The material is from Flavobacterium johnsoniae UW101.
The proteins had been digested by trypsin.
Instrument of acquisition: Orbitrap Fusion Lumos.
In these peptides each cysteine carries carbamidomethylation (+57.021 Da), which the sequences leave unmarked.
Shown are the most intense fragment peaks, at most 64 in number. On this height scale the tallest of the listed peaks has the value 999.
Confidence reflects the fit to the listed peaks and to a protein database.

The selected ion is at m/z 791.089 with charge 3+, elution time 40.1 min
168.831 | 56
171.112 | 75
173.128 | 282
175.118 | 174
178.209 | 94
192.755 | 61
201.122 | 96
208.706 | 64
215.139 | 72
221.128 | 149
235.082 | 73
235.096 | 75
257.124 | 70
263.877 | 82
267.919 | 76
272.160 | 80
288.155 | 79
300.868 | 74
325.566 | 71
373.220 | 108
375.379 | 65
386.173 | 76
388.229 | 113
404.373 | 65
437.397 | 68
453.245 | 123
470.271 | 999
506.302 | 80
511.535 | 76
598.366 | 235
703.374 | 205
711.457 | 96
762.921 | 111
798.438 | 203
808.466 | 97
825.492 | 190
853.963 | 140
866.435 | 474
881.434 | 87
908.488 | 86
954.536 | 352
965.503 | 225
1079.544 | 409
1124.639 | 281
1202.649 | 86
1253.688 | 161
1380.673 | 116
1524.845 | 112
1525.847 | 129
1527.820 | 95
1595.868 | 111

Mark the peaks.
175.118: y1 +R | 373.220: y3 +PT | 470.271: y4 +P | 598.366: y5 +K | 711.457: y6 +I | 825.492: y7 +N | 954.536: y8 +E | 1124.639: y10 +GI | 1253.688: y11 +E | 1524.845: y14 +GTL | 762.921: y14(2+) | 1595.868: y15 +A | 798.438: y15(2+) | 171.112: b2 +IG | 272.160: b3 +T | 453.245: y4-NH3 | 808.466: y7-NH3 | 853.963: y16-NH3(2+) | 215.139: internal-TL | 257.124: internal-QQ | 1525.847: y14+i

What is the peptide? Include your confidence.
{"IGTFTQQAGTLEGIENIKPPTR": "confident"}

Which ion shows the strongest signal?
The peak at m/z 470.271 is assigned to y4, which represents the last 4 residues (PPTR), charge 1+.